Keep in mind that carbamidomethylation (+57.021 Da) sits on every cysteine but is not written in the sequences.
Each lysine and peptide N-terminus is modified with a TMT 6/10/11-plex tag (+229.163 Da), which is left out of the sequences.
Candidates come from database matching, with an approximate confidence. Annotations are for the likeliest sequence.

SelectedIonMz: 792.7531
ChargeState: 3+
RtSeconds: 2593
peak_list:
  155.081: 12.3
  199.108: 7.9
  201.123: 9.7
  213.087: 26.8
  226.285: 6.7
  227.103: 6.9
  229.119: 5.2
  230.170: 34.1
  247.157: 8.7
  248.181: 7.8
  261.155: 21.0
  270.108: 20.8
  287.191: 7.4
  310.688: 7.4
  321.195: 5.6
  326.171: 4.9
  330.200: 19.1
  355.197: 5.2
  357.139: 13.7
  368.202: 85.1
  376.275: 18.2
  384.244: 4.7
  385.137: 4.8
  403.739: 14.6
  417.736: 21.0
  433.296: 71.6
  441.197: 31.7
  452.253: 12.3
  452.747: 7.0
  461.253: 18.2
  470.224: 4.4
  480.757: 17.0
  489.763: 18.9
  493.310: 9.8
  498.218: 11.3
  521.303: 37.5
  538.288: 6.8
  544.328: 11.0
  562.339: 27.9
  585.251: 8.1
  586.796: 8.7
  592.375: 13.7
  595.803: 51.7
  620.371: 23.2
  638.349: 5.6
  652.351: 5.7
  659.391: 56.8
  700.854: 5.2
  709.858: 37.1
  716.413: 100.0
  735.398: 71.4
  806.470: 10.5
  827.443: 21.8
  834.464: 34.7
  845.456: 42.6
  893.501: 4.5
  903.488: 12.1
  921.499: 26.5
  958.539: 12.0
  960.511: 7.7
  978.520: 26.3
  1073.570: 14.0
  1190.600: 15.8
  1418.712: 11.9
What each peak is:
376.275,y(1)
433.296,y(2)
562.339,y(3)
659.391,y(4)
330.200,y(4)++
716.413,y(5)
845.456,y(6)
958.539,y(7)
1073.570,y(8)
287.191,b(1)
384.244,b(2)
521.303,b(3)
261.155,b(3)++
620.371,b(4)
310.688,b(4)++
735.398,b(5)
368.202,b(5)++
834.464,b(6)
417.736,b(6)++
921.499,b(7)
461.253,b(7)++
978.520,b(8)
489.763,b(8)++
538.288,b(9)++
1190.600,b(10)
595.803,b(10)++
652.351,b(11)++
1418.712,b(12)
709.858,b(12)++
544.328,y(3)-H2O
321.195,y(4)-H2O++
827.443,y(6)-H2O
903.488,b(7)-H2O
960.511,b(8)-H2O
480.757,b(8)-H2O++
586.796,b(10)-H2O++
700.854,b(12)-H2O++
493.310,a(3)
592.375,a(4)
806.470,a(6)
893.501,a(7)
155.081,internal GP
199.108,internal PE-CO
201.123,internal DI-CO
213.087,internal PD
227.103,internal PE
229.119,internal DI
270.108,internal GPD
326.171,internal PDI
357.139,internal SGPD
441.197,internal PDID
230.170,intact tag
Interpretation: GPHVDVSGPDIDIEGPEGK
Assignment confidence: secure, 99%
Mass error: +0.0 ppm; Bonds covered: 18 of 18; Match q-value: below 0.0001; Organism: Homo sapiens; Order taken from the database: none

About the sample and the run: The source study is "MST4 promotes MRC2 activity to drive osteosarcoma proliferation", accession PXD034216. The analysed material came from Homo sapiens. Sample details: strain: SaOS-2; material: osteosarcoma cells; tmt mix: MST4 overexpression and empty vector control, three replicates each. Enzymatic digestion was performed using trypsin. How were the spectra acquired? On Orbitrap Fusion, using HCD.